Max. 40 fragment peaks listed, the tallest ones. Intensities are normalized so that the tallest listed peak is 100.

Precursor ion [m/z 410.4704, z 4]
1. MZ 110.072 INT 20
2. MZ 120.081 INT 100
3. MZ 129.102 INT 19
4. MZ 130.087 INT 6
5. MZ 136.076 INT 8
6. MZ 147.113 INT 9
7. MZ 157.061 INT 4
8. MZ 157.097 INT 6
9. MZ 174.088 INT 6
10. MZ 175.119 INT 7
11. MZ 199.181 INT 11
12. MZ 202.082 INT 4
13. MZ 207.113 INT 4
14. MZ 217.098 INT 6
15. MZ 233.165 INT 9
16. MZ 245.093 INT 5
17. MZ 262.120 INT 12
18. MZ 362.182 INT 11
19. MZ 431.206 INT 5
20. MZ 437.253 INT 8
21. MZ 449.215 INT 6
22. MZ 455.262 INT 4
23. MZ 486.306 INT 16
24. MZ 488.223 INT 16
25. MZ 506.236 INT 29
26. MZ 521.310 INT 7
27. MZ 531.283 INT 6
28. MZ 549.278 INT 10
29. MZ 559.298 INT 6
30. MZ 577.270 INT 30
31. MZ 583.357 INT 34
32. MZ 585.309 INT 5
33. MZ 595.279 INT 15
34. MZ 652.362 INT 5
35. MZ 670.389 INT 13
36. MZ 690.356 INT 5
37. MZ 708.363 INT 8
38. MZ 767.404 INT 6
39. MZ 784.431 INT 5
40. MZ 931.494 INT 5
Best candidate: ELHSGALFNSPPNKK
Confidence: 0.99
Molecular formula: C73H115N21O22; Cleavages seen: 7 of 14
Interpreted peaks:
mz,ion
147.113,y(1) +K
486.306,y(4) +PNK
583.357,y(5) +P
670.389,y(6) +S
784.431,y(7) +N
931.494,y(8) +F
595.279,b(6)
708.363,b(7) +L
129.102,y(1)-H2O
130.087,y(1)-NH3
767.404,y(7)-NH3
362.182,b(3)-H2O
449.215,b(4)-H2O
506.236,b(5)-H2O
577.270,b(6)-H2O
690.356,b(7)-H2O
174.088,internal NS-CO
202.082,internal NS
262.120,internal FN
437.253,internal PPNK
110.072,immonium H
120.081,immonium F

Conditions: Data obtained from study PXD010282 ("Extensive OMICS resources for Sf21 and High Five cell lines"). The study covers Spodoptera frugiperda and Trichoplusia ni. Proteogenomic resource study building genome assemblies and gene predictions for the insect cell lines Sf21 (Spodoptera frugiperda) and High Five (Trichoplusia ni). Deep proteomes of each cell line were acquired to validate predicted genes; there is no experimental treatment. Sample conditions: strain: Sf21; material: cells; extract: tryptic peptides, high pH reversed-phase prefractionated; method: MaxQuant Andromeda peak list, HCD FTMS. The proteins had been digested by trypsin. The software merged each recognised isotope cluster into one peak at charge 1.